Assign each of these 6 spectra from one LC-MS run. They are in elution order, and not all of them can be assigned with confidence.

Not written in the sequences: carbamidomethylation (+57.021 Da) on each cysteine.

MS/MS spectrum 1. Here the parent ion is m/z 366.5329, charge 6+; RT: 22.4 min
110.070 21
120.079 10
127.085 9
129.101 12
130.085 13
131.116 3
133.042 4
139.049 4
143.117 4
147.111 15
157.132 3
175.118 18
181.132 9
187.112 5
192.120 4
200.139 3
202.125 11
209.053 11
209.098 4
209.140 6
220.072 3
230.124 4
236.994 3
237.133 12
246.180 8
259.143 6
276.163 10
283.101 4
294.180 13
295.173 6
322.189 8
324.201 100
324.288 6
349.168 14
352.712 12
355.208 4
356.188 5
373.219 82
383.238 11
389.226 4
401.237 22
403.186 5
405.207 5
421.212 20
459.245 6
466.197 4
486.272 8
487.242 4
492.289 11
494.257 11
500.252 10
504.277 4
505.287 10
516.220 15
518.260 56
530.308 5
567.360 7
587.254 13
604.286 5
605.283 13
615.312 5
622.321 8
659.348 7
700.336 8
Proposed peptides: none found

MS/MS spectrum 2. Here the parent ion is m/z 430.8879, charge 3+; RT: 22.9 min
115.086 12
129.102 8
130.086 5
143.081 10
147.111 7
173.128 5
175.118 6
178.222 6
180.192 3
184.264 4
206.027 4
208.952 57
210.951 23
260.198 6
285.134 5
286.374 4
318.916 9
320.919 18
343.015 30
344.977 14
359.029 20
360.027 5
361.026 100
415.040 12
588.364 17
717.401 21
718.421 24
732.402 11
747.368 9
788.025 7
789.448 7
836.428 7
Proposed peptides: unknown

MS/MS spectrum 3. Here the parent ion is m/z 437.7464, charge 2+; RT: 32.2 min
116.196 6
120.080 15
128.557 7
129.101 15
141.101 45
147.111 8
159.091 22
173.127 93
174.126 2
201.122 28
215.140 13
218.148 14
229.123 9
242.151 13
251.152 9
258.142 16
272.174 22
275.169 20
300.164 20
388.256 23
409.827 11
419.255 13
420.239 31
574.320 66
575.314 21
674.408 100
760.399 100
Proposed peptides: unassigned

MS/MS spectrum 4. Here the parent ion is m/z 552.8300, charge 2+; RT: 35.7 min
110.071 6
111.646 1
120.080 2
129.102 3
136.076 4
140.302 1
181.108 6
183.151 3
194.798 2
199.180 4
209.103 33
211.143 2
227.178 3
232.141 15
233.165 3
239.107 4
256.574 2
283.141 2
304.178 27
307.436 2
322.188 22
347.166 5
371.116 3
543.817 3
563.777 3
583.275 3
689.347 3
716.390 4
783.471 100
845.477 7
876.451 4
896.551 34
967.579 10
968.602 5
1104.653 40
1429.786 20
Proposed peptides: no reliable match

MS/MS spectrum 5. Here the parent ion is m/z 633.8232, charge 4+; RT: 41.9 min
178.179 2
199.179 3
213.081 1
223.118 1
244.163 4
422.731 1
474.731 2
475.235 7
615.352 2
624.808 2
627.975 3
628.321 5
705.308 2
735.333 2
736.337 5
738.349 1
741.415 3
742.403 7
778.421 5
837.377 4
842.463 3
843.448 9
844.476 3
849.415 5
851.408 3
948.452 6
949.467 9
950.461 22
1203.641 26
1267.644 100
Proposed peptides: no confident match

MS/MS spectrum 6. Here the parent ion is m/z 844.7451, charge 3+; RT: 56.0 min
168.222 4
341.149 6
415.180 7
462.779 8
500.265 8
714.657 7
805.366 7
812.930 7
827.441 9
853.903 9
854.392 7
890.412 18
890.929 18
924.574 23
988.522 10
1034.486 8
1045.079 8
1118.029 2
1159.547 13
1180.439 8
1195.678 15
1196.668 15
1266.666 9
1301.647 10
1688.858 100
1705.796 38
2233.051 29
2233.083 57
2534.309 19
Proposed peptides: unassigned

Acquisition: Origin (species): Drosophila melanogaster. Affinity purification coupled to mass spectrometry was used to identify proteins associated with four Polycomb Response Element DNA-binding factors (Combgap, Psq, Zeste and Adf1) in Drosophila. Nuclear extracts from S2 cells were immunoprecipitated with polyclonal antibodies against each factor or with non-immune rabbit IgG as a control, each in triplicate. Sample conditions: strain: S2 cells; material: nuclear extract; extract: immunoprecipitation eluate. Digestion was done with trypsin. The experiment used Orbitrap Fusion Lumos as its mass spectrometer.